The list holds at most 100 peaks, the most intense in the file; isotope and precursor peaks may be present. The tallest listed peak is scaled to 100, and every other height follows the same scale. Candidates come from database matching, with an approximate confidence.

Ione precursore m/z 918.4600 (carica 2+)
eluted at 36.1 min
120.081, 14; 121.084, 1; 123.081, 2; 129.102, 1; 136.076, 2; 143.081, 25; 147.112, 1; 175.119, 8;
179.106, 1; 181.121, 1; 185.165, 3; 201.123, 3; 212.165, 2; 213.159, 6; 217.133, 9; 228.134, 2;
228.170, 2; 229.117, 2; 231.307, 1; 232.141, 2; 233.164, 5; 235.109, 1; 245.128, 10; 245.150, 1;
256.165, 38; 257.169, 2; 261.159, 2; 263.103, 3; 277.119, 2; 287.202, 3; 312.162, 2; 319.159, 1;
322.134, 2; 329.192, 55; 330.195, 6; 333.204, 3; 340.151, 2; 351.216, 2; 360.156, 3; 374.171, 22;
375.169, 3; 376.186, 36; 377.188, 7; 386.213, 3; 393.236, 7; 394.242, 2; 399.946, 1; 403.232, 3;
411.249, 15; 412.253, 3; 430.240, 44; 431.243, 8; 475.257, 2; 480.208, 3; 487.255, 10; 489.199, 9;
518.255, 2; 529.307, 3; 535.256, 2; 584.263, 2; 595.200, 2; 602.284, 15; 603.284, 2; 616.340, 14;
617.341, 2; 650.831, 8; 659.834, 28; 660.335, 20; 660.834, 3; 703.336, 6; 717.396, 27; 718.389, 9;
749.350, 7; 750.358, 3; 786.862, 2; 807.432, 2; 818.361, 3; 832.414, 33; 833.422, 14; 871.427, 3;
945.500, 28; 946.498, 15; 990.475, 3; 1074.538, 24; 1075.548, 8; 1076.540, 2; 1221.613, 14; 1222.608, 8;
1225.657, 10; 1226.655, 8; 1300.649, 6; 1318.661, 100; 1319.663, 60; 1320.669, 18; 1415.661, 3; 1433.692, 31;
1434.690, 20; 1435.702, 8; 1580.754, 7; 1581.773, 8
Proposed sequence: (carb)-VLFDPFELDTSVTPGR
Est. probability: 0.99
Calculated mass: 1834.9101 Da; Intensity explained: 82%; Backbone bonds with an ion: 14 of 15
Ions assigned: 120.081 is Imm-F; 121.084 is Imm-F iso1; 143.081 is b(1); 175.119 is y(1); 201.123 is int(VT); 217.133 is int(PF-CO); 228.170 is a(2); 229.117 is int(LD); 232.141 is y(2); 233.164 is int(LF-CO); 235.109 is int(FD-CO); 245.128 is int(PF); 256.165 is b(2); 257.169 is b(2) iso1; 261.159 is int(LF); 263.103 is int(FD); 277.119 is int(FE); 329.192 is y(3); 330.195 is y(3) iso1; 360.156 is int(FDP); 374.171 is int(PFE); 376.186 is int(LFD); 377.188 is int(LFD) iso1; 403.232 is b(3); 430.240 is y(4); 431.243 is y(4) iso1; 487.255 is int(PFEL); 489.199 is int(DPFE); 518.255 is b(4); 529.307 is y(5); 602.284 is int(PFELD); 603.284 is int(PFELD) iso1; 616.340 is y(6); 617.341 is y(6) iso1; 650.831 is y(12)-H2O++; 659.834 is y(12)++; 660.335 is y(12)++ iso1; 660.834 is y(12)++ iso2; 832.414 is y(8); 833.422 is y(8) iso1; 945.500 is y(9); 946.498 is y(9) iso1; 1074.538 is y(10); 1075.548 is y(10) iso1; 1221.613 is y(11); 1222.608 is y(11) iso1; 1300.649 is y(12)-H2O; 1318.661 is y(12); 1319.663 is y(12) iso1; 1320.669 is y(12) iso2; 1433.692 is y(13); 1434.690 is y(13) iso1; 1435.702 is y(13) iso2; 1580.754 is y(14)

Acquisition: Taxon: Homo sapiens. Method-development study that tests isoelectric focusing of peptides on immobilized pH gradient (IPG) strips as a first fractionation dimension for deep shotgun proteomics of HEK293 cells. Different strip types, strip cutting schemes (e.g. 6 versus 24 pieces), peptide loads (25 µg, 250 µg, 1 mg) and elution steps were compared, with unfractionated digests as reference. Sample details: run type: fraction series; strain: HEK293; material: cells; fraction: 02. The proteins were cleaved with trypsin. Fragment ions were generated by HCD.